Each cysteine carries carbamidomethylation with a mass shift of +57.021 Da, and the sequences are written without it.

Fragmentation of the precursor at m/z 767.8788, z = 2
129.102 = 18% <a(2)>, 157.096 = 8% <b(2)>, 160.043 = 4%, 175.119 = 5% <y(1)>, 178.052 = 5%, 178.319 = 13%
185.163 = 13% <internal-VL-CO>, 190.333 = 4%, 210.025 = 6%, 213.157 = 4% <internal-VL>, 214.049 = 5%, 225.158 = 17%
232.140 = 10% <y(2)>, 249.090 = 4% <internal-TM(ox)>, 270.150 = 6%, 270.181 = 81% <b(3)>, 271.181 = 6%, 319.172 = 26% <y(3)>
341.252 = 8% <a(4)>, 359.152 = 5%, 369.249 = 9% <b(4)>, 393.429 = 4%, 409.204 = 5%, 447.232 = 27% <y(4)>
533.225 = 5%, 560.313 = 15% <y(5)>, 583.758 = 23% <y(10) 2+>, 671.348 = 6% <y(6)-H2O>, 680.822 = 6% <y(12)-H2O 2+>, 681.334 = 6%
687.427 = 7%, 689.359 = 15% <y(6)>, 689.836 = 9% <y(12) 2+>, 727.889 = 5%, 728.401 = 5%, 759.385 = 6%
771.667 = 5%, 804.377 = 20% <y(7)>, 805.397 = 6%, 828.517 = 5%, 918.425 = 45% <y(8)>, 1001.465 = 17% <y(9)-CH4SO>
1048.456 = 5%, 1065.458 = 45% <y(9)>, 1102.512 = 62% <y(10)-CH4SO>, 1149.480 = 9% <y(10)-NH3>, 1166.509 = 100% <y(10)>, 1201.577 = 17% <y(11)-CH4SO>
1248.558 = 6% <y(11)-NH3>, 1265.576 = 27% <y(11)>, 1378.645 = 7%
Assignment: GVLVTM(ox)NDEIQSGR
Estimated confidence: high
Not ruled out: none
Modifications: oxidation on M6; Formula: C62H107N19O24S; Theoretical neutral mass: 1533.7457 Da; Precursor mass error: -1.7 ppm; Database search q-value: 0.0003; Measured neutral mass: 1533.743 Da; Order not shown by the fragments: G1-V2

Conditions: Enzymatic digestion was performed using trypsin. Fragmentation was carried out by HCD, with LTQ Orbitrap Elite as the instrument.